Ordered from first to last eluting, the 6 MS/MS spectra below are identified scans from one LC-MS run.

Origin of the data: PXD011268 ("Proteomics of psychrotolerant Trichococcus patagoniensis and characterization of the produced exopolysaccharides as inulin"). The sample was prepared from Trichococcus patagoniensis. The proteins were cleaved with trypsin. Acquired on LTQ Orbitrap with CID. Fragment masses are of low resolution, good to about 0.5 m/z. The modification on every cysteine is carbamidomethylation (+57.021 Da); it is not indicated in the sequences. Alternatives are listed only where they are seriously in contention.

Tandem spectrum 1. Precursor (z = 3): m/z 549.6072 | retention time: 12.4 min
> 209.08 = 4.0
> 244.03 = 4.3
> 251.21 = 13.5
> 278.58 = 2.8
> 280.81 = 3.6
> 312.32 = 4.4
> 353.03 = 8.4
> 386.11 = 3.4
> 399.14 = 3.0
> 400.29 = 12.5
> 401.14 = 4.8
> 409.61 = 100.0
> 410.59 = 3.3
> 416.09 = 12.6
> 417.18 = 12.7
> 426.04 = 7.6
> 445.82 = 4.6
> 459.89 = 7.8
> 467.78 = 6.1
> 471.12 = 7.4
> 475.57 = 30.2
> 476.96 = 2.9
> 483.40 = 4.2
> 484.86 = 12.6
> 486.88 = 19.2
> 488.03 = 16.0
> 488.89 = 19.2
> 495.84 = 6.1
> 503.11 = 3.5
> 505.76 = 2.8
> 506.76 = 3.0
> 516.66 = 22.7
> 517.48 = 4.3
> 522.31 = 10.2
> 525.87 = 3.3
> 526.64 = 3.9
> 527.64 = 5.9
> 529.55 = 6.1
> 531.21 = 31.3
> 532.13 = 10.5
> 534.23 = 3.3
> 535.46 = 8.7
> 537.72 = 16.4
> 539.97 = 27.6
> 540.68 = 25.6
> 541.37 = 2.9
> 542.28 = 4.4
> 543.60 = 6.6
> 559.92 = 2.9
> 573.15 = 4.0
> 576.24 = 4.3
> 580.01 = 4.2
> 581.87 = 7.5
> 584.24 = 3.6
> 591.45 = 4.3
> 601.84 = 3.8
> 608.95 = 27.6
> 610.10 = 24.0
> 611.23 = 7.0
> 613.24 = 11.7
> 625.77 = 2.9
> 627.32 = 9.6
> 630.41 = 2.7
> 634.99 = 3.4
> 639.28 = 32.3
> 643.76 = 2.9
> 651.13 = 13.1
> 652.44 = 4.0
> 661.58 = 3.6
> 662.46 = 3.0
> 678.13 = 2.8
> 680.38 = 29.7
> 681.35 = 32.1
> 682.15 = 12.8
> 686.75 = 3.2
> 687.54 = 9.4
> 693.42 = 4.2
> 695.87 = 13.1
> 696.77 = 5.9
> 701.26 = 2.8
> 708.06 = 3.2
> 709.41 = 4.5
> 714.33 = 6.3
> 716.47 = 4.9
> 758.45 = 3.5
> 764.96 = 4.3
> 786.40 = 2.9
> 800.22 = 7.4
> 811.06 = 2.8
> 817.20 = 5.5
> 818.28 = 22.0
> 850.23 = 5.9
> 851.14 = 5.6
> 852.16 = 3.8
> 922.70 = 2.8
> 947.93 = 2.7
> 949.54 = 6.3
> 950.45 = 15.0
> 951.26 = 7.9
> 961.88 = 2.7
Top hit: QQLDADM(+15.99)QKEVTPK
Probability correct: 98%
Also possible: none
PTMs: oxidation on M7; Share of listed intensity explained: 19%; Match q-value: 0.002
Interpreted peaks:
y8++ 488.89
y11++ +DAD 639.28
y12++ +L 695.87
b7+ 818.28
b7++ 409.61

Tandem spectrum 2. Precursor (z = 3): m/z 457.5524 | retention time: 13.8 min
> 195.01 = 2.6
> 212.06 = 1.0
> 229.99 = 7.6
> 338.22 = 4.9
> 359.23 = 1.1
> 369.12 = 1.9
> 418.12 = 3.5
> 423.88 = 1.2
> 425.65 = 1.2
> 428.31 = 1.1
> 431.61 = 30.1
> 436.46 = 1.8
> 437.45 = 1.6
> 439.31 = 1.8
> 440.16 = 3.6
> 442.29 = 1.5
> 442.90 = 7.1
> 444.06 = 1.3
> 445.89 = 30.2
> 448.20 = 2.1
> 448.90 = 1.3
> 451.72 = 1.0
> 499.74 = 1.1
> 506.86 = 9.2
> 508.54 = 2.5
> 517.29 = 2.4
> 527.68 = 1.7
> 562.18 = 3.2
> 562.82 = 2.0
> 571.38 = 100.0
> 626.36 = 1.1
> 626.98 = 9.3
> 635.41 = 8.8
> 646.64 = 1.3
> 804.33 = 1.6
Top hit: TQEQFRNEYR
Probability correct: 99%
Also possible: none
PTMs: none; Share of listed intensity explained: 56%; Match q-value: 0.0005
Interpreted peaks:
y2+ +YR 338.22
y6++ 442.90
y7++ +Q 506.86
y8++ +E 571.38
y9++ +Q 635.41
b2+ +TQ 229.99
b8++ 517.29
y8-H2O++ 562.18

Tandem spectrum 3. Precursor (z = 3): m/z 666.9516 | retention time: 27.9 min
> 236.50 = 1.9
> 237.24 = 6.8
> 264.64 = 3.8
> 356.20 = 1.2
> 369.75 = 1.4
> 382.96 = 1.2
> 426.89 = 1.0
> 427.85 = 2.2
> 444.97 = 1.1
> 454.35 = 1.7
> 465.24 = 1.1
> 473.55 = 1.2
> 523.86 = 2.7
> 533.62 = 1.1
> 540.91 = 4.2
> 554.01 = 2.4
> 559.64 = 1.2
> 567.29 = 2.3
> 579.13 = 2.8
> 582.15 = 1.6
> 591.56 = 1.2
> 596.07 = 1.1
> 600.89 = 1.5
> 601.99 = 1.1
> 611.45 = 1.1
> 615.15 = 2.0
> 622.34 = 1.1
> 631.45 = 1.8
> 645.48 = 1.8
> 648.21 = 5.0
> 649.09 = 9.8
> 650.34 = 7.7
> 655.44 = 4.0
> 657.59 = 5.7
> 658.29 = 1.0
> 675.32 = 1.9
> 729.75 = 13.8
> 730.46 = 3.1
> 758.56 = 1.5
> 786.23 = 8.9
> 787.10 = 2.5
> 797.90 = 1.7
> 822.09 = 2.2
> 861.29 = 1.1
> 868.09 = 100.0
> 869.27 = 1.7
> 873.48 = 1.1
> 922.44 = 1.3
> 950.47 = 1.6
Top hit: TYYIYNVCDHEACYK
Probability correct: 99%
Also possible: none
PTMs: only the fixed ones; Share of listed intensity explained: 56%; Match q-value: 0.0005
Interpreted peaks:
y10++ 648.21
y12++ +IY 786.23
y13++ +Y 868.09
b3+ +TYY 427.85
y11++ or b11++ 729.75

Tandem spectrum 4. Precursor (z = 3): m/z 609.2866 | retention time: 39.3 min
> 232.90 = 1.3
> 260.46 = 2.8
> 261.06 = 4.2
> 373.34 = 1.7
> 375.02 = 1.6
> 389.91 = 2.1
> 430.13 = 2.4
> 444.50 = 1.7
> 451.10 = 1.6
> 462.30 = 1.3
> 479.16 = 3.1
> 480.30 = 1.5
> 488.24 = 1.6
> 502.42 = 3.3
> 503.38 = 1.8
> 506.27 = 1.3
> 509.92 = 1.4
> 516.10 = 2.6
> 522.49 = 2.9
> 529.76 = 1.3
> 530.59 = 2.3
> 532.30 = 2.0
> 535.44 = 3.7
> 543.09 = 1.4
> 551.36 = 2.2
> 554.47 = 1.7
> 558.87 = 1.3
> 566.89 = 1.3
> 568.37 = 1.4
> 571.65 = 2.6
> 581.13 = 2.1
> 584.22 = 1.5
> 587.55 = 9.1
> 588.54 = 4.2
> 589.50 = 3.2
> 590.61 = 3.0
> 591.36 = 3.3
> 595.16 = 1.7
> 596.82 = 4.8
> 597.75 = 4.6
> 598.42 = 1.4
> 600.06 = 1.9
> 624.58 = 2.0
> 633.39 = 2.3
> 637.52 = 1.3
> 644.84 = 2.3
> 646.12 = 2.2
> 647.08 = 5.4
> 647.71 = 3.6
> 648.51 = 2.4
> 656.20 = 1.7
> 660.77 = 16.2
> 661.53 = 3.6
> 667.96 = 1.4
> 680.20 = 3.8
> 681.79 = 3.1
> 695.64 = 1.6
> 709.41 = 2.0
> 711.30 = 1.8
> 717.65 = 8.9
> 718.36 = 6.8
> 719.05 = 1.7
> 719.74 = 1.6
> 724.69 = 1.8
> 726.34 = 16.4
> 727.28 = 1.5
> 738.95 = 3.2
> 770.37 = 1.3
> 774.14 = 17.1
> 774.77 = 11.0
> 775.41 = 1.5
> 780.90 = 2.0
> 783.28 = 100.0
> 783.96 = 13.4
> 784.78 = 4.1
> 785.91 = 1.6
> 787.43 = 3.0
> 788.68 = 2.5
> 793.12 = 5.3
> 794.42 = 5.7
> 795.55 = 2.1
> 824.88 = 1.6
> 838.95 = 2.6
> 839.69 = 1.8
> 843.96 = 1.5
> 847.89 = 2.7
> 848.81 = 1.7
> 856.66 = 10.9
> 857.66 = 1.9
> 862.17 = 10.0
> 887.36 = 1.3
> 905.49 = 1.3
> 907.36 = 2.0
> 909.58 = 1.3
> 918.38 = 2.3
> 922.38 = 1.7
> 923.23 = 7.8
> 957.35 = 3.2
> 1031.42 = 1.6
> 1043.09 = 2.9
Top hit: LFNMTNFAHDESIMR
Probability correct: 90%
Also possible: none
PTMs: none; Share of listed intensity explained: 41%; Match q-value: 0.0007
Interpreted peaks:
y12++ 726.34
y13++ +N 783.28
y14++ +F 856.66
b2+ +LF 261.06
b10-H2O++ 587.55
y11++ or b11++ 660.77
y12-H2O++ or y12-NH3++ 717.65
y13-H2O++ or y13-NH3++ 774.77

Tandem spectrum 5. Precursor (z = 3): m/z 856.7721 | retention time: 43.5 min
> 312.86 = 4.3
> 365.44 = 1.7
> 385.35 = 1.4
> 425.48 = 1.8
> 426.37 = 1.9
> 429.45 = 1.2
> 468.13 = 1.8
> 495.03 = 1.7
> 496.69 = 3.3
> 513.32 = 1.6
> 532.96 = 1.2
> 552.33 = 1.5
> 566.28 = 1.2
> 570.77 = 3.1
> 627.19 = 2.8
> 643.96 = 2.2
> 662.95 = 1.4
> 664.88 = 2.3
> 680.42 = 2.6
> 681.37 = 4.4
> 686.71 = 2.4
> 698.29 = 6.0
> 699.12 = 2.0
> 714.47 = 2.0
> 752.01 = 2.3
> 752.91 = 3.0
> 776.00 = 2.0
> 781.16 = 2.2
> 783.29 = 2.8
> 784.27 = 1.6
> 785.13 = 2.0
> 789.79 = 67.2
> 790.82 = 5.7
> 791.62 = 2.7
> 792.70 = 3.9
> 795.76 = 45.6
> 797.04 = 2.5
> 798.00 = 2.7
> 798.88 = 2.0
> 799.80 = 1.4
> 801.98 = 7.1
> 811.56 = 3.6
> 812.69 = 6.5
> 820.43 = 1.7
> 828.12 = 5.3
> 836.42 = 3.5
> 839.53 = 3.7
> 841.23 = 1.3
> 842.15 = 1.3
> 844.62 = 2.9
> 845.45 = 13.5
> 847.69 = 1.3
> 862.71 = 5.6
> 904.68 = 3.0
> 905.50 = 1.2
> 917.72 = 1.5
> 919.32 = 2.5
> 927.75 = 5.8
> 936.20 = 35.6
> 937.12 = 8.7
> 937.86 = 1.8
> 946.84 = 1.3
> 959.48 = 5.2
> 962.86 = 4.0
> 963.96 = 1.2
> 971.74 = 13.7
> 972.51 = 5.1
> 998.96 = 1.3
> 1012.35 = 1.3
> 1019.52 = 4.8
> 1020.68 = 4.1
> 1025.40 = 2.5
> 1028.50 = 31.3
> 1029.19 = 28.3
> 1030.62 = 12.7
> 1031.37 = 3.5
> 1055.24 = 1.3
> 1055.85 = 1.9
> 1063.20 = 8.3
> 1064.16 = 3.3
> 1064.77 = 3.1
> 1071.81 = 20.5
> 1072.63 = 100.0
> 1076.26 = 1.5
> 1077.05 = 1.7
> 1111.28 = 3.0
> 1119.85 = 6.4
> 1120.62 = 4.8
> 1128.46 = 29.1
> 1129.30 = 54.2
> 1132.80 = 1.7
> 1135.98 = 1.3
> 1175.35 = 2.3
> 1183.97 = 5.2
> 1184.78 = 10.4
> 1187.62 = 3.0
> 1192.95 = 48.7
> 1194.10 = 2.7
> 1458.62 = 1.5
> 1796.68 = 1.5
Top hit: AIQLSNAFTNEEWTLFDRKER
Probability correct: 99%
Also possible: none
PTMs: none; Share of listed intensity explained: 36%; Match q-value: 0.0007
Interpreted peaks:
y8+ 1064.77
y13++ 862.71
y14++ +F 936.20
y15++ +A 971.74
y16++ +N 1028.50
y17++ +S 1071.81
y18++ +L 1128.46
y19++ +Q 1192.95
y19+++ 795.76
b6+ 627.19
b7+ +A 698.29
b8+ +F 845.45
y16-H2O++ 1019.52
y17-H2O++ 1063.20
b7+ 13C 699.12

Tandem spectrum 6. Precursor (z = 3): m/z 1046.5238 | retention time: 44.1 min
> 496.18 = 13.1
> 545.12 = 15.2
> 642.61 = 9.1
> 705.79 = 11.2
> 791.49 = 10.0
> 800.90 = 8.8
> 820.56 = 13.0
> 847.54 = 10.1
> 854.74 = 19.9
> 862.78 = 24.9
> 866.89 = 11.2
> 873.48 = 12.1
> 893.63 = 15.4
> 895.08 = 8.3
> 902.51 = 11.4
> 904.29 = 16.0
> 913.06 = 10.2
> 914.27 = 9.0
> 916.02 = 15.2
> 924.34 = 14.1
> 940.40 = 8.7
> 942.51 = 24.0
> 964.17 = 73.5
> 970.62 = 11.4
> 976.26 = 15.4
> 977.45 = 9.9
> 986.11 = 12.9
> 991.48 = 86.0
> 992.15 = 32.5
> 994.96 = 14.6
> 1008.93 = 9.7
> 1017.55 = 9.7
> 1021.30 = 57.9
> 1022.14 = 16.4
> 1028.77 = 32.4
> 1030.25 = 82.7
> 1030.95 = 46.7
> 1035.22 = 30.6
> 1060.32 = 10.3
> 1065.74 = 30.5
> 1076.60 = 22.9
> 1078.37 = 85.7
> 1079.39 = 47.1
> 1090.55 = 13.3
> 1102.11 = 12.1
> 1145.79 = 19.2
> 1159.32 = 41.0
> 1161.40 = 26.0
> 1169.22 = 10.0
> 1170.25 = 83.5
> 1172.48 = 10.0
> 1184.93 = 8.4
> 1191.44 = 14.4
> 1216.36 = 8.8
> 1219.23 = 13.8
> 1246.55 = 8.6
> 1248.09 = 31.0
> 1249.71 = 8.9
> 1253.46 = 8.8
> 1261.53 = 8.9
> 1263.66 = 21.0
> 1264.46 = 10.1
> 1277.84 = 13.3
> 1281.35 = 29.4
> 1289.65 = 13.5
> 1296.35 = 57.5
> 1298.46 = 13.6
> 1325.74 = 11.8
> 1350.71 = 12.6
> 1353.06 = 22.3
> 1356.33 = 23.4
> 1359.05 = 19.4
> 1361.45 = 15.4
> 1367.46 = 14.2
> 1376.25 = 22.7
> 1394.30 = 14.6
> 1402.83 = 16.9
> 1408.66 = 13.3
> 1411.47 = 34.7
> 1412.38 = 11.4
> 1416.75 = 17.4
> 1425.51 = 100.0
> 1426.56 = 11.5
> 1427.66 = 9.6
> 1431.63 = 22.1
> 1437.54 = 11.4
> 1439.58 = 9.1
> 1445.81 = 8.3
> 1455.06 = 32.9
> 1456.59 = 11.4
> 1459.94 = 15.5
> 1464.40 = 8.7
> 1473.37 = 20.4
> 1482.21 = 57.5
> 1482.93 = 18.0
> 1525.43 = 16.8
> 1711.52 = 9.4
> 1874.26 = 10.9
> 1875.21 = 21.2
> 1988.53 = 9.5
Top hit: TQWLNGVNGSQLLNDAYNASPTSM(+15.99)TAVLR
Probability correct: 99%
Also possible: none
PTMs: oxidation on M24; Share of listed intensity explained: 40%; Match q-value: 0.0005
Interpreted peaks:
y9+ 991.48
y9++ 496.18
y10+ +S 1078.37
y12+ +NA 1263.66
y22++ 1170.25
y24++ +GV 1248.09
y26++ +LN 1361.45
y27++ +W 1455.06
b12+ 1298.46
b13+ +L 1411.47
b16+ +NDA 1711.52
b18++ +YN 994.96
b19++ +A 1030.25
b23++ 1216.36
b26++ +M(+15.99)TA 1376.25
b27++ +V 1425.51
b28++ +L 1482.21
y10-H2O+ 1060.32
y12-NH3+ 1246.55
b19-H2O++ 1021.30
b27-H2O++ 1416.75
y10+ 13C 1079.39
y12+ 13C 1264.46
b13+ 13C 1412.38